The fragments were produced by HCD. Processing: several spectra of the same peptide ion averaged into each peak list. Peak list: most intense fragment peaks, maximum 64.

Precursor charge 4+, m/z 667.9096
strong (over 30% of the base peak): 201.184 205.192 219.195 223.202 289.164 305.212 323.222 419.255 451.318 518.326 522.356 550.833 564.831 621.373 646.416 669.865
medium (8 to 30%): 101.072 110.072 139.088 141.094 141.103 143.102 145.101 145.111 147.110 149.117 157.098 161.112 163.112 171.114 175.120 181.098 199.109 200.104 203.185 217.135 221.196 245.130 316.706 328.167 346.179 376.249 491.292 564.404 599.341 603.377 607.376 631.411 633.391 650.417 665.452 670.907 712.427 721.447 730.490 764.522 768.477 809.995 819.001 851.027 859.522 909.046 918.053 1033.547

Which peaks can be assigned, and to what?
- 451.318: y1
- 522.356: y2
- 650.417: y3
- 721.447: y4
- 419.255: b1
- 518.326: b2
- 631.411: b3
- 859.522: b5
- 646.416: b6 2+
- 768.477: b8 2+
- 819.001: b9 2+
- 918.053: b11 2+
- 633.391: y3-NH3
- 809.995: b9-H2O 2+
- 909.046: b11-H2O 2+
- 328.167: int(PFT-H2O)
- 346.179: int(PFT)
- 101.072: immonium Q
- 305.212: tag ion

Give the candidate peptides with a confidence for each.
[+304.2054]-NVLVEK[+304.2054]PFTPTLAQAK[+304.2054] - 99%

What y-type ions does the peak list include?
y1, y2, y3 and y4.

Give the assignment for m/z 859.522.
The ion b5 accounts for m/z 859.522: the first 5 residues (NVLVE), charge 1+.

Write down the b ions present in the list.
b1, b2, b3, b5, b6, b8, b9 and b11.